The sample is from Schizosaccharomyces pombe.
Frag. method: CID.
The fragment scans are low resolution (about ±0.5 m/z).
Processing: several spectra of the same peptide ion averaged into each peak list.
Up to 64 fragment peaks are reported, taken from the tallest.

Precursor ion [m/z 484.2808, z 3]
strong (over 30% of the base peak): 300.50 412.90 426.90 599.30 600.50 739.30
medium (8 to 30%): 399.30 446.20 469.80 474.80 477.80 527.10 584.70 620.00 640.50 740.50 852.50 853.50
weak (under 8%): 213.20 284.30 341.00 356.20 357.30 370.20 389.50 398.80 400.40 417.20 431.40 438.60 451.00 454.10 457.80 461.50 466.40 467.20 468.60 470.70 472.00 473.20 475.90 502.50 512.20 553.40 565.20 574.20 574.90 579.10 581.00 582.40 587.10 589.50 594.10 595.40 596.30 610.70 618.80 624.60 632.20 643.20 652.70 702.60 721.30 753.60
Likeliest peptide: FRGKHIILSHDK
Certainty: 0.98
Alternatives: -
Modified residues: none
Formula: C66H107N21O16
Calculated monoisotopic mass: 1449.8205 Da
Bonds covered: 4 of 11
Residues the ladder does not order: F1-H5, L8-S9, H10-K12
Identified fragments: y(5)++ (300.50) | y(3) (399.30) | y(3) iso1 (400.40) | y(7)++ (412.90) | b(7)++ (426.90) | b(8)-NH3++ or b(8)-H2O++ (474.80) | b(9)++ (527.10) | y(5) (599.30) | b(6) (739.30) | b(7) (852.50) | b(7) iso1 (853.50)